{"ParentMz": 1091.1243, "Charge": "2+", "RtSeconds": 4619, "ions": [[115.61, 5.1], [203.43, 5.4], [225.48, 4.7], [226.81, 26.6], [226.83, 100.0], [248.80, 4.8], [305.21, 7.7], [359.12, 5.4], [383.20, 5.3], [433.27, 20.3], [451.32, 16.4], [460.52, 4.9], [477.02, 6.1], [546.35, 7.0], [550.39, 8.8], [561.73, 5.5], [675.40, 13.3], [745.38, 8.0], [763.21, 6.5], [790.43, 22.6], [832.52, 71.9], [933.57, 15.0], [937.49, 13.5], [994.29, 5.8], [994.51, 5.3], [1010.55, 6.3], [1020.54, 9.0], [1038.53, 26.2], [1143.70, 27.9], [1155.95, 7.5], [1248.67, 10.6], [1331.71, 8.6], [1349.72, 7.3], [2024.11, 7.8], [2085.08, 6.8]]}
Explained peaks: 451.32: y1+ +K[TMTpro], 550.39: y2+ +V, 832.52: y5+ +PGQ, 933.57: y6+ +T, 1143.70: y8+ +PL, 433.27: b1+ +[TMTpro]-Q, 546.35: b2+ +L, 675.40: b3+ +E, 790.43: b4+ +D, 937.49: b5+ +F, 1038.53: b6+ +T, 1248.67: b8+ +PL, 1349.72: b9+ +T, 1020.54: b6-H2O+, 1331.71: b9-H2O+, 1010.55: a6+, 305.21: tag ion
Best hit: [TMTpro]-QLEDFTPLTPGQVK[TMTpro] (99%)
Matched intensity: 57%; Protein: Cysteine--tRNA ligase (cysS, Q6MKR7); Location: 11-24; Protein's organism: Bdellovibrio bacteriovorus; Neutral mass: 2180.234 Da; Residues whose order the peaks leave open: P7-L8, P10-Q12

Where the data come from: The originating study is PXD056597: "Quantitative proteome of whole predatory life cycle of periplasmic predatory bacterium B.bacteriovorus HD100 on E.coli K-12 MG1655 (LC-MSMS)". The material is from Bdellovibrio bacteriovorus HD100. Experimental condition: strain: HD100 and K-12 MG1655; material: cell pellet; genotype: wild type; medium: Ca/HEPES buffer. For digestion, trypsin was used. For these measurements the instrument was Orbitrap Fusion Lumos.